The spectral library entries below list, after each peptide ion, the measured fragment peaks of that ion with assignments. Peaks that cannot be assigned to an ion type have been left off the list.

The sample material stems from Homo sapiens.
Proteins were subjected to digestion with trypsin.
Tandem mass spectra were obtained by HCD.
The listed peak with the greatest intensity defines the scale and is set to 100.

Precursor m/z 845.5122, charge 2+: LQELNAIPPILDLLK
129.103=6 [y1-18]
130.087=4 [y1-17]
147.113=6 [y1]
185.129=4 [internal-AI]
186.087=4 [internal-NA]
225.123=10 [b2-17]
228.134=3 [internal-LN]
242.150=25 [b2]
258.108=8 [internal-QE]
299.171=8 [internal-LNA]
308.196=4 [internal-IPP]
353.182=3 [b3-18]
371.193=25 [b3]
421.281=5 [internal-IPPI]
428.211=6 [internal-ELNA]
484.277=3 [b4]
488.307=4 [y4]
536.310=15 [internal-PPILD]
581.290=8 [b5-17]
601.391=5 [y5]
649.394=8 [internal-PPILDL]
652.332=4 [b6-17]
669.351=9 [b6]
782.441=2 [b7]
811.525=6 [y7]
908.581=100 [y8]
1021.668=10 [y9]
1092.694=5 [y10]
1206.734=5 [y11]
1207.734=5 [y11 13C]
1319.829=2 [y12]
Confidence: near certain, 99%